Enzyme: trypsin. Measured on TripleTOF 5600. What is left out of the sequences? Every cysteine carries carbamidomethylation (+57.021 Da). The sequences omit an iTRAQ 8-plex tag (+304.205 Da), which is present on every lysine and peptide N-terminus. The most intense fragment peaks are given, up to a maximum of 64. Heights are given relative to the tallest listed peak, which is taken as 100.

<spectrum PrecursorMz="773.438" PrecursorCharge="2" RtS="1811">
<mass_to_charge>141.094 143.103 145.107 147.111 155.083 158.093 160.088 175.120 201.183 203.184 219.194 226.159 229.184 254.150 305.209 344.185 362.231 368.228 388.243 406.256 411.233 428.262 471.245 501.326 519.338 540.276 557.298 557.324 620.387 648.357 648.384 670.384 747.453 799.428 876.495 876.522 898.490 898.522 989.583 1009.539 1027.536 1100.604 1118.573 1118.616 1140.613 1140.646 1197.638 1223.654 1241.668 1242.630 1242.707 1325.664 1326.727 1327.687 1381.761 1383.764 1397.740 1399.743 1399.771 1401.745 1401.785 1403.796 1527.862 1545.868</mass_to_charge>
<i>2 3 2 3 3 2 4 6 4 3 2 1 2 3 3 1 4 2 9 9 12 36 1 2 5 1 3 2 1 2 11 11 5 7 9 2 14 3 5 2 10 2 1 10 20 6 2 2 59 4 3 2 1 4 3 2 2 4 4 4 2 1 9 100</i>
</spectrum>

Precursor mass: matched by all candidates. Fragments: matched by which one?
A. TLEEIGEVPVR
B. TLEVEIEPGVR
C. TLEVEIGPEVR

TLEVEIEPGVR, option B. Matched ions (b and y): 7 for A, 15 for B and 13 for C.

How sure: 0.99
Explained peaks: 175.120 [y1], 428.262 [y4], 557.298 [y5], 670.384 [y6], 799.428 [y7], 898.490 [y8], 1027.536 [y9], 1140.613 [y10], 406.256 [b1], 519.338 [b2], 648.384 [b3], 747.453 [b4], 876.495 [b5], 989.583 [b6], 1118.616 [b7], 158.093 [y1-17], 411.233 [y4-17], 540.276 [y5-17], 1009.539 [y9-18], 501.326 [b2-18], 1100.604 [b7-18], 1197.638 [b8-18], 620.387 [a3], 1545.868 [p], 254.150 [internal PGV], 471.245 [internal LEVE], 305.209 [cleaved tag]